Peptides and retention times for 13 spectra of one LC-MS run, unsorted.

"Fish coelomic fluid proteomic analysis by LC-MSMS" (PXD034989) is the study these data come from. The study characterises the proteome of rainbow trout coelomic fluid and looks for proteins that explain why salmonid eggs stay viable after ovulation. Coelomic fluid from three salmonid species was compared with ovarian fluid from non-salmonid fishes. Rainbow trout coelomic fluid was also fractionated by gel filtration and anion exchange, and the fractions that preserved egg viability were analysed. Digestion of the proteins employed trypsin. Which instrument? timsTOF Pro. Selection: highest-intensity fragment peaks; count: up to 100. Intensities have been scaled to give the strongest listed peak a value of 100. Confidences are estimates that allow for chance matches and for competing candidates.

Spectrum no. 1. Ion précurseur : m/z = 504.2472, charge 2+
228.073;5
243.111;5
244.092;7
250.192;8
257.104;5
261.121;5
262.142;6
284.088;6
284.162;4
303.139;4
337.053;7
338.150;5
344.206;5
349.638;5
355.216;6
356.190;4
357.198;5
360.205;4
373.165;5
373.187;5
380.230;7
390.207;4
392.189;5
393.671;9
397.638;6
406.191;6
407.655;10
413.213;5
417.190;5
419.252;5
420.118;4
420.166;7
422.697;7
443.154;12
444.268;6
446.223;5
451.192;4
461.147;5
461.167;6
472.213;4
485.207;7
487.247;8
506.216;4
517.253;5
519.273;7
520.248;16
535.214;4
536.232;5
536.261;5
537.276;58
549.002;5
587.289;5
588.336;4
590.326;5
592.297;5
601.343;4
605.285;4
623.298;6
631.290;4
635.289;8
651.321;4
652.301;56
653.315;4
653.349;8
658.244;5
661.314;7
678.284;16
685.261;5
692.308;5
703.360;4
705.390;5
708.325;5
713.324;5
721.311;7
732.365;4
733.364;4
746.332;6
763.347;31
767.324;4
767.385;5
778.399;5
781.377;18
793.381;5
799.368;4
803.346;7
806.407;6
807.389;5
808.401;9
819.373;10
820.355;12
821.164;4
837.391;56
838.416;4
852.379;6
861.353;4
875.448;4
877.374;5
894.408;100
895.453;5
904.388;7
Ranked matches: {"LGGQDFSQR": "secure"}
Fragment ions: QD internal (244.092), b4 (356.190), y3-NH3 (373.187), y3 (390.207), y4-H2O (519.273), y4-NH3 (520.248), y4 (537.276), y5 (652.301), y6-NH3 (763.347), y7-H2O (819.373), y7-NH3 (820.355), y7 (837.391), y8-NH3 (877.374), y8 (894.408)
Elution time: 17.0 minutes

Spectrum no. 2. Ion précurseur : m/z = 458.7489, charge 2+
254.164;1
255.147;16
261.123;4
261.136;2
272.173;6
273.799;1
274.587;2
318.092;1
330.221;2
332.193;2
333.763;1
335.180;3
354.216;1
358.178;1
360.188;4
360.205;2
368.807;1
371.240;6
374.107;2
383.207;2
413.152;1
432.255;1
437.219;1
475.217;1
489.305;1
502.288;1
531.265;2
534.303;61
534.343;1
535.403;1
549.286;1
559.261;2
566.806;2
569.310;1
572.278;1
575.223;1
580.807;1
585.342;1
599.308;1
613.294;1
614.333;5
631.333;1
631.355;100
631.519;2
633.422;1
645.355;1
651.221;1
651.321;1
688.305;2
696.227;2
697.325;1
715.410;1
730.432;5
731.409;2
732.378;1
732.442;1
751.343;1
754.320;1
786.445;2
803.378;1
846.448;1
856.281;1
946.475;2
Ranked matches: {"ADVPYVPR": "secure"}
Fragment ions: y2-NH3 (255.147), PY internal (261.123), y2 (272.173), y3-NH3 (354.216), VPY internal (360.188), y3 (371.240), DVPY internal (475.217), y4 (534.303), y5-NH3 (614.333), y5 (631.355)
Elution time: 34.3 minutes

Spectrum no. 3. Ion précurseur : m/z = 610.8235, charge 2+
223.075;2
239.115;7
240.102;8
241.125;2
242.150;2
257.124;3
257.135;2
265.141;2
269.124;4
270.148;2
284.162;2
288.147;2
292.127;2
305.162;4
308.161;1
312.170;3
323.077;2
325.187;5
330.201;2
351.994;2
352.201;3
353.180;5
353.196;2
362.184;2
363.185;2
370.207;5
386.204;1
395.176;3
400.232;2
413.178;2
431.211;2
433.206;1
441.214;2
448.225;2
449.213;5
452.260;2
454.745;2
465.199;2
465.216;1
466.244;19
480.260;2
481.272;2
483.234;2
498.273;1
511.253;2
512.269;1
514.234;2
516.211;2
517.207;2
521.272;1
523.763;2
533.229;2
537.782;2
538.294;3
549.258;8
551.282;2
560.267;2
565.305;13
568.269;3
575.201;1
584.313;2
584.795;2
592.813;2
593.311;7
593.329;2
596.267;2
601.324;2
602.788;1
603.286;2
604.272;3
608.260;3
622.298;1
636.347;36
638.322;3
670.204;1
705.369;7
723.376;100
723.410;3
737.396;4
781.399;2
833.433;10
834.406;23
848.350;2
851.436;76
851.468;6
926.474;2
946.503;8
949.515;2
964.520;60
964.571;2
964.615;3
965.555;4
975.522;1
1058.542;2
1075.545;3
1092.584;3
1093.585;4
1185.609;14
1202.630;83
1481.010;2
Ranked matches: {"QQLQSAVSGFR": "secure"}
Fragment ions: b2-H2O (239.115), b2-NH3 (240.102), QL internal (242.150), b2 (257.124), SGF internal (292.127), y2-NH3 (305.162), b3-H2O (352.201), b3-NH3 (353.180), y3-NH3 (362.184), b3 (370.207), QSAV internal (386.204), y4-H2O (448.225), y4-NH3 (449.213), y4 (466.244), b4-H2O (480.260), b4 (498.273), y10-H2O++ (537.782), y5 (565.305), b5-NH3 (568.269), y6 (636.347), b6-H2O (638.322), y7-H2O (705.369), y7 (723.376), b7-H2O (737.396), y8-H2O (833.433), y8-NH3 (834.406), y8 (851.436), y9-H2O (946.503), y9 (964.520), y10-NH3 (1075.545), y10 (1092.584)
Elution time: 36.6 minutes

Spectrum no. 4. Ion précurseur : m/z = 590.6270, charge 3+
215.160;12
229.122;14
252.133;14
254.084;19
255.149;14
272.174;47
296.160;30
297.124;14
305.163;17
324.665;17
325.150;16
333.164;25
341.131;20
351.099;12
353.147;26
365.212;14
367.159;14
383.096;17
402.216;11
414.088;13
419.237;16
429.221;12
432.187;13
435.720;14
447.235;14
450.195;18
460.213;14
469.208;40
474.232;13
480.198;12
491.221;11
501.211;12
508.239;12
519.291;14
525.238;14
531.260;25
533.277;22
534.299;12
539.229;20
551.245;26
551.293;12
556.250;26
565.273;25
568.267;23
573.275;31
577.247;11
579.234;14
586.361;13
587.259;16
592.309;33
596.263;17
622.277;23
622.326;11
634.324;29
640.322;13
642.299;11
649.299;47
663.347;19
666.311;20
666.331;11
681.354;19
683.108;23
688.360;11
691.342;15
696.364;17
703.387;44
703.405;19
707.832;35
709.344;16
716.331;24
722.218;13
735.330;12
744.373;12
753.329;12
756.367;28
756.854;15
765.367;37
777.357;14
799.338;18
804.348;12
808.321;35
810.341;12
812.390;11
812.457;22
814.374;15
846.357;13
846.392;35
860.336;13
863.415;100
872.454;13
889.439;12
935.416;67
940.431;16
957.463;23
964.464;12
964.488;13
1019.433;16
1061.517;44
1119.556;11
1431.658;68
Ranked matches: {"QIPPTDGPTC[Carbamidomethyl]LGNFPR": "secure"}
Fragment ions: y2-NH3 (255.149), y2 (272.174), PPT internal (296.160), y3-NH3 (402.216), y3 (419.237), TC[Carbamidomethyl]LG internal (432.187), b5-H2O (519.291), y9++ (531.260), y4 (533.277), y5-NH3 (573.275), b6-H2O (634.324), a7 (681.354), b7-H2O (691.342), y6 (703.387), y13-NH3++ (707.832), b7 (709.344), y13++ (716.331), y15-H2O++ (812.390), y7-NH3 (846.392), y7 (863.415), b9-H2O (889.439), y8 (964.464), y9 (1061.517), y13 (1431.658)
Elution time: 61.8 minutes

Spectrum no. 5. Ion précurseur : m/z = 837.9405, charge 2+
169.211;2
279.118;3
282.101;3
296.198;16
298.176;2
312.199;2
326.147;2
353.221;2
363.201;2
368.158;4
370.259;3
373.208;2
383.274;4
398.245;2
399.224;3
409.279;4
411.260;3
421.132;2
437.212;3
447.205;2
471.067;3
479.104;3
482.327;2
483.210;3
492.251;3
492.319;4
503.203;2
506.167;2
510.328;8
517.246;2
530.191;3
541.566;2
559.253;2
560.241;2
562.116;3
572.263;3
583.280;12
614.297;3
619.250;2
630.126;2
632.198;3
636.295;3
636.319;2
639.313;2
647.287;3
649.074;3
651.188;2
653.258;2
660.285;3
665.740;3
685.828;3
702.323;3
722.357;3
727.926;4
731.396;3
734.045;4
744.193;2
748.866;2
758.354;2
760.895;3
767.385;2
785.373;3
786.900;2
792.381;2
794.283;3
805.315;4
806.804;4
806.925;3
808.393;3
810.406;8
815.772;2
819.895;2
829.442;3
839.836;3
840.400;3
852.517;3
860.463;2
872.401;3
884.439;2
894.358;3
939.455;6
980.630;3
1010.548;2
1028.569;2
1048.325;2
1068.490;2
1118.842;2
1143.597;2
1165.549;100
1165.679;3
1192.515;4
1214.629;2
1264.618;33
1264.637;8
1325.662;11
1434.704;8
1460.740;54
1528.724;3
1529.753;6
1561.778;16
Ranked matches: {"ITPVVPEEFTAQTSR": "secure"}
Fragment ions: PVV internal (296.198), TPV internal (298.176), y3 (363.201), b4 (411.260), b5-H2O (492.319), b5 (510.328), y10++ (583.280), y13-NH3++ (722.357), y7 (810.406), y8 (939.455), y9 (1068.490), y10 (1165.549), y11 (1264.618), y13 (1460.740), y14 (1561.778)
Elution time: 61.6 minutes

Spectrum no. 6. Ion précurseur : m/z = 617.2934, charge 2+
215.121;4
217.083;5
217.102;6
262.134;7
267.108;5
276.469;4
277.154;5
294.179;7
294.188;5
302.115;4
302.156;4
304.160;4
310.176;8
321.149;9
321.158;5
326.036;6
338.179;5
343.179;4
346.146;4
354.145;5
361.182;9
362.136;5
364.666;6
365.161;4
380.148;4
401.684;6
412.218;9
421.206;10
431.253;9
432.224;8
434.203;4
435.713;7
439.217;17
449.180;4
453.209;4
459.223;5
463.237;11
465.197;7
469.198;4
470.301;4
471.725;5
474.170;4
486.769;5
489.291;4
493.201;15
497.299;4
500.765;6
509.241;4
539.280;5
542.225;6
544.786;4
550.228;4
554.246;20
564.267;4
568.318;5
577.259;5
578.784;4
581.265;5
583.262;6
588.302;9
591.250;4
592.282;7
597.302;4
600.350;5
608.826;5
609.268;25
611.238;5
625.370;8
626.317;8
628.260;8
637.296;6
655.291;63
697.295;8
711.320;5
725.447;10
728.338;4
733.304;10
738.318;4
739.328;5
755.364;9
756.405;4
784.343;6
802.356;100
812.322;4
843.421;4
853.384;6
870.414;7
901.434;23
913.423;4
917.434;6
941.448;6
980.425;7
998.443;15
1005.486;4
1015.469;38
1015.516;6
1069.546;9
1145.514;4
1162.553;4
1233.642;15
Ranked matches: {"AFNVFTDEYK": "secure"}
Fragment ions: y2 (310.176), y6++ (401.684), y3-H2O (421.206), b4 (432.224), y3 (439.217), y4 (554.246), y5 (655.291), y6-H2O (784.343), y6 (802.356), y7 (901.434), y8-NH3 (998.443), y8 (1015.469), y9-NH3 (1145.514), y9 (1162.553)
Elution time: 57.4 minutes

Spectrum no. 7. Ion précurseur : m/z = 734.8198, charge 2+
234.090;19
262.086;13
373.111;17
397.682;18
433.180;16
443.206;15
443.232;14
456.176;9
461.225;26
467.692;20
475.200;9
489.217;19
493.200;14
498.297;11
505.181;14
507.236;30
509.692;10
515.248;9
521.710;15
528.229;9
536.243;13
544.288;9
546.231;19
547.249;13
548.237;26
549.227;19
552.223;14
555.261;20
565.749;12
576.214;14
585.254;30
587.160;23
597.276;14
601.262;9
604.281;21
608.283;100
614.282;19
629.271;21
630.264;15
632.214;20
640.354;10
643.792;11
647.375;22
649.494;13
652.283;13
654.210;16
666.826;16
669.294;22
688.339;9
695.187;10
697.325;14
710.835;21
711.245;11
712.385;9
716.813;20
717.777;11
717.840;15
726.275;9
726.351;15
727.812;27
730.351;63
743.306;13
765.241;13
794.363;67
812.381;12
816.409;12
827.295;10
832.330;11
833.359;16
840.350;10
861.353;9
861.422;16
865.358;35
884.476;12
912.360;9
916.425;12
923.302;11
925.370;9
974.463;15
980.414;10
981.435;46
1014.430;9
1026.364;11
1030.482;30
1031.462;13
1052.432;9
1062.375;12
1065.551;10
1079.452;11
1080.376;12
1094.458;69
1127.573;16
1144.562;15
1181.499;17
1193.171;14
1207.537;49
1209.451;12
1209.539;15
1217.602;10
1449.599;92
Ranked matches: {"TC[Carbamidomethyl]INGEWTGQM[Oxidation]R": "secure"}
Fragment ions: a2 (234.090), b2 (262.086), y6++ (397.682), y3-NH3 (433.180), y4-CH4SO (443.232), b4 (489.217), y4 (507.236), b5-H2O (528.229), b5 (546.231), y10++ (604.281), y5 (608.283), y6 (794.363), a7 (833.359), b7 (861.353), y8-CH4SO (916.425), y8 (980.414), y9 (1094.458), y10 (1207.537)
Elution time: 28.8 minutes

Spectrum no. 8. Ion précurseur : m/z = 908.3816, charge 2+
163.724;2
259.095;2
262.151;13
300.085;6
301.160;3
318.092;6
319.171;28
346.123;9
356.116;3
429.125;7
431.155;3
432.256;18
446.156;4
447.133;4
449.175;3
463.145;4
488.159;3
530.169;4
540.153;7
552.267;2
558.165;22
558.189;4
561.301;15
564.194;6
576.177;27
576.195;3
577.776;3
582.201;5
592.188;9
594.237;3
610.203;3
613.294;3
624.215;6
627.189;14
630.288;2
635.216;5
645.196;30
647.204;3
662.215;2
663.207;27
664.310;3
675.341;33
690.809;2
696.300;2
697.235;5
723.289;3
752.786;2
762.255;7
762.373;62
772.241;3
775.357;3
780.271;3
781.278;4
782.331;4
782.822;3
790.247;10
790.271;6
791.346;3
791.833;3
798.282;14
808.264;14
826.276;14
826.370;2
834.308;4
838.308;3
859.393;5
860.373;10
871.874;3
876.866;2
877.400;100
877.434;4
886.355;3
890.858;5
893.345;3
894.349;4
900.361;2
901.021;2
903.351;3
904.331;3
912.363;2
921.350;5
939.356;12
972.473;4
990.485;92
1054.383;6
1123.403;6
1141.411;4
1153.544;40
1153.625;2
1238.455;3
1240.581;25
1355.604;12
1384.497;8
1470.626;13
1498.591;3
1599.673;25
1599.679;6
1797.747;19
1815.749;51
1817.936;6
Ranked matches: {"SEEDDSYLDSNEIGSR": "secure"}
Fragment ions: y2 (262.151), y3-H2O (301.160), DDS internal (318.092), y3 (319.171), b3 (346.123), y4 (432.256), EDDS internal (447.133), b5-H2O (558.165), y5 (561.301), b5 (576.177), a6 (635.216), b6-H2O (645.196), b6 (663.207), y6 (675.341), y7 (762.373), y14-NH3++ (791.833), a7 (798.282), b7-H2O (808.264), b7 (826.276), y8-H2O (859.393), y8-NH3 (860.373), y8 (877.400), b8-H2O (921.350), b8 (939.356), y9-H2O (972.473), y9 (990.485), b9 (1054.383), b10-H2O (1123.403), b10 (1141.411), y10 (1153.544), y11 (1240.581), y12 (1355.604), b12 (1384.497), y13 (1470.626), y14 (1599.679), precursor (1815.749)
Elution time: 42.4 minutes

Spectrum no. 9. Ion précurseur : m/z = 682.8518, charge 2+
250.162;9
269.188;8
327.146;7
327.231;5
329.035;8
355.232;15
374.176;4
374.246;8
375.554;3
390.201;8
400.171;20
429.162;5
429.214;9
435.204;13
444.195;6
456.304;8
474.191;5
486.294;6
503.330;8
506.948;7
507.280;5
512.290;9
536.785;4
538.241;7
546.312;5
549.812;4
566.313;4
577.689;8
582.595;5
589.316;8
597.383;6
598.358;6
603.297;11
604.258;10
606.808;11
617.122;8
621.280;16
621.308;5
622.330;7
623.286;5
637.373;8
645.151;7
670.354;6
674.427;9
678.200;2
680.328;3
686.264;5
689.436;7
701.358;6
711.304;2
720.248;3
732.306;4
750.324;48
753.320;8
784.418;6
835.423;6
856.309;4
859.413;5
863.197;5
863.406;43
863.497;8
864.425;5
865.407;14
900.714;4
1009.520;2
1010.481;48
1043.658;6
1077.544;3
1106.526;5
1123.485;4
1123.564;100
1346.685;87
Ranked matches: {"QILFLEWMER": "secure"}
Fragment ions: b3 (355.232), ILF internal (374.246), FLE internal (390.201), LEW internal (429.214), y3 (435.204), b5-H2O (597.383), b5-NH3 (598.358), y4-NH3 (604.258), y4 (621.280), y5-H2O (732.306), y5 (750.324), y6 (863.406), y7 (1010.481), y8-NH3 (1106.526), y8 (1123.564)
Elution time: 92.5 minutes

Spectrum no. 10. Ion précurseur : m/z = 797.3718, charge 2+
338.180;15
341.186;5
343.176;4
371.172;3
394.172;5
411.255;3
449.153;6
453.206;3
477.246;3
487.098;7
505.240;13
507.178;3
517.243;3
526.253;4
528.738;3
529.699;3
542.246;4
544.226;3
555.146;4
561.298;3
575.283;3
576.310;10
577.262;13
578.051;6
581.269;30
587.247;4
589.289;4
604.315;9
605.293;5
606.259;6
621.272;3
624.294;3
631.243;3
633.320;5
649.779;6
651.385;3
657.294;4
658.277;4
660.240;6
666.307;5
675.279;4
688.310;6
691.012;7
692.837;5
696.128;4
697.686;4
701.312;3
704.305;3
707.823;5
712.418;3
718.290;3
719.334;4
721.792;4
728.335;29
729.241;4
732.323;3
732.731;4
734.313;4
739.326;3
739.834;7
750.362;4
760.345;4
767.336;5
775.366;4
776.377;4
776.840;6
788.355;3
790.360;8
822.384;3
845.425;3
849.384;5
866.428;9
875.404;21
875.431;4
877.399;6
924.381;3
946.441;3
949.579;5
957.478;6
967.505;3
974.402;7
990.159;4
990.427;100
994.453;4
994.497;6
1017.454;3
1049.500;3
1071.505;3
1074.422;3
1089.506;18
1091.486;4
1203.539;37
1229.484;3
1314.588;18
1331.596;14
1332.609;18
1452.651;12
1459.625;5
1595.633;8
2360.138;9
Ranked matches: {"VYQNVDFFGADYR": "secure"}
Fragment ions: y2 (338.180), y3 (453.206), a4 (477.246), b4 (505.240), a5 (576.310), y5 (581.269), b5 (604.315), y11-H2O++ (657.294), y11++ (666.307), b6-H2O (701.312), b6 (719.334), y6 (728.335), y12-NH3++ (739.326), precursor-H2O++ (788.355), b7-NH3 (849.384), y7 (875.404), y8 (990.427), y9-H2O (1071.505), y9 (1089.506), y10 (1203.539), y11-NH3 (1314.588), y11 (1331.596), y11 isotope (1332.609)
Elution time: 66.9 minutes

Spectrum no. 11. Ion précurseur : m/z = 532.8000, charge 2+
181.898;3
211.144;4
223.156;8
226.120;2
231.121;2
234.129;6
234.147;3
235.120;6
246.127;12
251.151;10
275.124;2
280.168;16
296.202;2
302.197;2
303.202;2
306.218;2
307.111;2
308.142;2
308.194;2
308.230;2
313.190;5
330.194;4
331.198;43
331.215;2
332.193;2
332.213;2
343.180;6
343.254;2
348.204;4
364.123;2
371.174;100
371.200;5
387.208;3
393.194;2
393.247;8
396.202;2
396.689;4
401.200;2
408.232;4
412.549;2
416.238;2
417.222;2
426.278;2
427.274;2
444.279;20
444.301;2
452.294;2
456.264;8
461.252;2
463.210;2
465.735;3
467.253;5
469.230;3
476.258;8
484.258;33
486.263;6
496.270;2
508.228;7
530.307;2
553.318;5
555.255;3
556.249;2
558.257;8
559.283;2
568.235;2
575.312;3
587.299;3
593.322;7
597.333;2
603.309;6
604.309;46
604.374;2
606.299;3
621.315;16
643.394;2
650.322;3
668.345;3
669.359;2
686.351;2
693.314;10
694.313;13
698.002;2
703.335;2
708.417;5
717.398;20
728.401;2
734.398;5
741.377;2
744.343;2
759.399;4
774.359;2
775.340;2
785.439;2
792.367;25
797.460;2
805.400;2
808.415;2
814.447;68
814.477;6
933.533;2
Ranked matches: {"IHPIC[Carbamidomethyl]LPSK": "secure"}
Fragment ions: a2 (223.156), y2 (234.147), b2 (251.151), y3-H2O (313.190), b3-H2O (330.194), y3 (331.198), b3 (348.204), PIC[Carbamidomethyl] internal (371.174), IC[Carbamidomethyl]L internal (387.208), b7++ (416.238), y4-H2O (426.278), y4 (444.279), y8-H2O++ (467.253), y8++ (476.258), PIC[Carbamidomethyl]L internal (484.258), a5 (593.322), b5-H2O (603.309), y5 (604.309), b5 (621.315), PIC[Carbamidomethyl]LPS internal (668.345), y6 (717.398), b6 (734.398), y7 (814.447)
Elution time: 28.6 minutes

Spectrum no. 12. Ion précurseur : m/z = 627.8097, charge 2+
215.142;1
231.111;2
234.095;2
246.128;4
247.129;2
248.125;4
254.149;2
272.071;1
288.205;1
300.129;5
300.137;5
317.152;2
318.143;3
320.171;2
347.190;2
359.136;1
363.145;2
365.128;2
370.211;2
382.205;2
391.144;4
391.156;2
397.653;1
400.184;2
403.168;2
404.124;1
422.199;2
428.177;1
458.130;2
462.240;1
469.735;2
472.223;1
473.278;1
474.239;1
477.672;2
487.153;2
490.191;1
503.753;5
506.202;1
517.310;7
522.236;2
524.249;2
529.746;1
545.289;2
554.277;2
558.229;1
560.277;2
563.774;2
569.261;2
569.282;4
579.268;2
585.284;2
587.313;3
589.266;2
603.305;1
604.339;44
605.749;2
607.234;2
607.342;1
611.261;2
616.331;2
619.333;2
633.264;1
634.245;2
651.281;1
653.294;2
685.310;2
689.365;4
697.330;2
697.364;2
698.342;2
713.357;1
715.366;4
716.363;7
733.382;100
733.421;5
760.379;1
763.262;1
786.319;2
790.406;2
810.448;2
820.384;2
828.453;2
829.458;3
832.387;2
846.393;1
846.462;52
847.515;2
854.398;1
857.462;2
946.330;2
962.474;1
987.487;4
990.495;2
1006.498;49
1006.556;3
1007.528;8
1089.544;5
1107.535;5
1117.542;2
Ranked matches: {"FTC[Carbamidomethyl]IESTQLR": "secure"}
Fragment ions: b2-H2O (231.111), y2 (288.205), b3-H2O (391.144), y8++ (503.753), y4 (517.310), b4 (522.236), y9++ (554.277), y5-NH3 (587.313), y5 (604.339), b5-H2O (633.264), b5 (651.281), y6-H2O (715.366), y6-NH3 (716.363), y6 (733.382), y7-H2O (828.453), y7 (846.462), y8 (1006.498), y9-H2O (1089.544), y9 (1107.535)
Elution time: 37.9 minutes

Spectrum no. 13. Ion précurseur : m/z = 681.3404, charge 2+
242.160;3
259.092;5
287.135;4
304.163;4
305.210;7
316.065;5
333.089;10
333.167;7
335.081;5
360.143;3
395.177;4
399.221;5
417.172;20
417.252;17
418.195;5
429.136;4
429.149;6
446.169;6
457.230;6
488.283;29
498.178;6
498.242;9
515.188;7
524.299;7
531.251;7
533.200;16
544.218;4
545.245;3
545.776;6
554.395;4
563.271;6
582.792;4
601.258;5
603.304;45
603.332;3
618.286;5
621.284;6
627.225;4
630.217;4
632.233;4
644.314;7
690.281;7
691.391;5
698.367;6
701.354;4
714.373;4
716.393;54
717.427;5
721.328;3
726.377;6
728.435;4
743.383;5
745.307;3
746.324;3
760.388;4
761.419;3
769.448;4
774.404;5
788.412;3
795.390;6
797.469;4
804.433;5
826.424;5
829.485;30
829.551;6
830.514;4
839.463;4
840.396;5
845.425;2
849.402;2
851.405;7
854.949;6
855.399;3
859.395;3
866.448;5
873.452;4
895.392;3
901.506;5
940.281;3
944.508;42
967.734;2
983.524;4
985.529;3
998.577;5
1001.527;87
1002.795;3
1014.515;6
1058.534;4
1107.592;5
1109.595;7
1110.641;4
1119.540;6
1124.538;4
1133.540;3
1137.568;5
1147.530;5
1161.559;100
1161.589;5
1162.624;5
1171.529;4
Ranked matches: {"SIC[Carbamidomethyl]GDILDALER": "secure"}
Fragment ions: y2-NH3 (287.135), y2 (304.163), C[Carbamidomethyl]GD internal (333.089), y3 (417.252), IC[Carbamidomethyl]GD internal (446.169), DILD internal (457.230), y4 (488.283), b5-H2O (515.188), b5 (533.200), y5 (603.304), y6 (716.393), y7 (829.485), y8 (944.508), y9-H2O (983.524), y9 (1001.527), b10 (1058.534), y10 (1161.559)
Elution time: 81.6 minutes